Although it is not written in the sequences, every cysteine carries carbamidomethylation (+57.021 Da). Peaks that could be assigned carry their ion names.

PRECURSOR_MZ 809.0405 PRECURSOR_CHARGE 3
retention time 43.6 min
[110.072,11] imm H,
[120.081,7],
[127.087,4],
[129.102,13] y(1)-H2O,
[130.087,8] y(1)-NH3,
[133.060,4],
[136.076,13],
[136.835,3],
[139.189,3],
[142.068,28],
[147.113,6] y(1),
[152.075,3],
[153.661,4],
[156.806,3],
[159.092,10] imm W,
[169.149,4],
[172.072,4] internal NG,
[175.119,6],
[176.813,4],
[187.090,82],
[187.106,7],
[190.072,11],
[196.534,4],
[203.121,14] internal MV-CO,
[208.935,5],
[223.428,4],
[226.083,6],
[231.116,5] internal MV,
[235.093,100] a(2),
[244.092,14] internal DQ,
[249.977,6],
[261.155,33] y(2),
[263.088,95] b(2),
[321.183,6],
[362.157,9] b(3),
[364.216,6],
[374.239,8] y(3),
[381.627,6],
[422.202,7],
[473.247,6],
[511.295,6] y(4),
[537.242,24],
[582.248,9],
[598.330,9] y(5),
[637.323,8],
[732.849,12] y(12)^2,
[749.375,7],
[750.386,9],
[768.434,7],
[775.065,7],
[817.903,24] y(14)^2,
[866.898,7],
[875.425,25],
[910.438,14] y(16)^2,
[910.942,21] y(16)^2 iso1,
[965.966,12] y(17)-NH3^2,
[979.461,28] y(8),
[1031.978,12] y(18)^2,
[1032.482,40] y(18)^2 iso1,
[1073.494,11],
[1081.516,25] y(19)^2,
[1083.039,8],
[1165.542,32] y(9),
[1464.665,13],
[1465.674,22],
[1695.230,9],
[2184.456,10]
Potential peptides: {"MMVDQANGIEAVWHDESHLNK picked at isotope +1": "85%"}
Calculated mass: 2423.0998 Da; Explained intensity: 58%; Cleavages seen: 12 of 20; Protein match: Histo-blood group ABO system transferase (ABO, P16442); Species: Homo sapiens; Residues the ladder does not order: D4-Q5, A6-N7, G8-I9, E10-V12, H14-E16

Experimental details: The sample under study is from Homo sapiens. The spectra were recorded with HCD fragmentation.